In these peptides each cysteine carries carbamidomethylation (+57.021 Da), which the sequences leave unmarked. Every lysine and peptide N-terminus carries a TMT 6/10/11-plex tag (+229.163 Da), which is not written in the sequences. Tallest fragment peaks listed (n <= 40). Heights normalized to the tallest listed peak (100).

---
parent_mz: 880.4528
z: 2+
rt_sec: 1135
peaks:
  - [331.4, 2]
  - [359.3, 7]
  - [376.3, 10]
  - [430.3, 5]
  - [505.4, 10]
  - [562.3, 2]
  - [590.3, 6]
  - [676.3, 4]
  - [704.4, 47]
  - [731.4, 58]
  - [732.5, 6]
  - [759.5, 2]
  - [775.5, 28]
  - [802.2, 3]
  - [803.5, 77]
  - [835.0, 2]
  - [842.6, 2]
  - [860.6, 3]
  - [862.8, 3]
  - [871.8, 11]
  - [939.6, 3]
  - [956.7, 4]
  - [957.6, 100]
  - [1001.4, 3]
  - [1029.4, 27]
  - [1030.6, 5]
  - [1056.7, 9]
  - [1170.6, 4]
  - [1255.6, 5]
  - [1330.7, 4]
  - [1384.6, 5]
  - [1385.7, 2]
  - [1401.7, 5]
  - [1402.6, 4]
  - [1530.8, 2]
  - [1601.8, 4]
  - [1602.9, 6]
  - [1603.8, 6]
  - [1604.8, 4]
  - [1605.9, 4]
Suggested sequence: EACNVPEPEEK
Probability: 99%
Mods: only the fixed ones
Molecular formula: C69[13C]8H124N16[15N]2O26S
Monoisotopic mass: 1758.8864 Da
Error: +2.6 ppm
Source protein: Ras GTPase-activating-like protein IQGAP2 (IQGAP2, Q13576)
Protein positions: 1181-1191
Organism: Homo sapiens
Neutral mass: 1758.891 Da
Order not fixed by the main ion series: P8-E9
Peak identities:
  331.4 a1
  376.3 y1
  430.3 b2
  505.4 y2
  562.3 a3
  590.3 b3
  676.3 a4
  704.4 b4
  731.4 y4
  732.5 y4+i
  775.5 a5
  803.5 b5
  842.6 y5-H2O
  860.6 y5
  871.8 precursor-H2O²⁺
  939.6 y6-H2O
  957.6 y6
  1029.4 b7
  1056.7 y7
  1170.6 y8
  1255.6 b9
  1330.7 y9
  1401.7 y10
  1402.6 y10+i

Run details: The biological source of the sample is Homo sapiens. Conditions of this sample: material: cells (streptavidin-enriched proximity-labeled proteins); genotype: doxycycline-inducible AT1R-APEX overexpression; extract: biotin-streptavidin enrichment; method: TMT multiplexed labeling, Orbitrap. The digest was prepared with trypsin. MS/MS fragmentation: CID. The fragment scans are low resolution (about ±0.5 m/z).